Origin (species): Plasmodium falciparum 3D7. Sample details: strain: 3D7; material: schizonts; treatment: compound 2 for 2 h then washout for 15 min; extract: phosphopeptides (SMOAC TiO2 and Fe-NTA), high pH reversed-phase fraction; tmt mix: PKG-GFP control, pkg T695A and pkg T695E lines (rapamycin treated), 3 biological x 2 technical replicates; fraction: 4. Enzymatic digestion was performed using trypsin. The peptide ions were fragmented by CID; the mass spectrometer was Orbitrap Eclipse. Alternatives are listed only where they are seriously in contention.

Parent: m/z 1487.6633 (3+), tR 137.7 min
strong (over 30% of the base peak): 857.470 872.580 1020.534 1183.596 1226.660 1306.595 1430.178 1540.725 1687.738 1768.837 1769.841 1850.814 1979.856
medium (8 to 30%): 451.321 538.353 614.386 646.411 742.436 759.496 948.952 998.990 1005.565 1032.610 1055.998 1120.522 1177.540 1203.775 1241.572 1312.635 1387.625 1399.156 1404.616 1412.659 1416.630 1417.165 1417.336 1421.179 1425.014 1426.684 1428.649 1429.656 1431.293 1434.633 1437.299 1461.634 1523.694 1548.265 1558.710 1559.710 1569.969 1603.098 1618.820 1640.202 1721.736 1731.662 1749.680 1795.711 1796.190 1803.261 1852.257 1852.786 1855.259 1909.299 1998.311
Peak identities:
451.32  y1
614.39  y2
646.41  b3
742.44  y3
759.50  b4
857.47  y4
872.58  b5
948.95  y12(2+)
1020.53  y5
1032.61  b6
1056.00  y14(2+)
1120.52  y15(2+)
1177.54  y16(2+)
1183.60  y6
1241.57  y17(2+)
1312.64  y7
1387.63  y19(2+)
1426.68  y8
1429.66  b9
1523.69  y9-NH3
1540.73  y9
1558.71  b10
1559.71  b10 isotope
1687.74  b11
1768.84  y11
1769.84  y11 isotope
1850.81  b12
1979.86  b13
Best candidate: (tmtpro)-IEVLLC(cam)S(ph)DDEEYEQNEDVQDINNEYYDQYK(tmtpro)
Estimated probability: 0.99
Could also be: -
Mods: a TMTpro tag on the N-terminus, carbamidomethylation on C6, phosphorylation on S7 and a TMTpro tag on K30
Chemical formula: C177[13C]14H285N40[15N]4O74PS
Calculated monoisotopic mass: 4459.9700 Da
Precursor error: -0.4 ppm
Share of listed intensity explained: 53%
Backbone bonds with an ion: 23 of 29
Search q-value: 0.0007
Protein: mRNA 5'-phosphatase (PF3D7_0322100, C0H484)
Location: 516-545
Organism: Plasmodium falciparum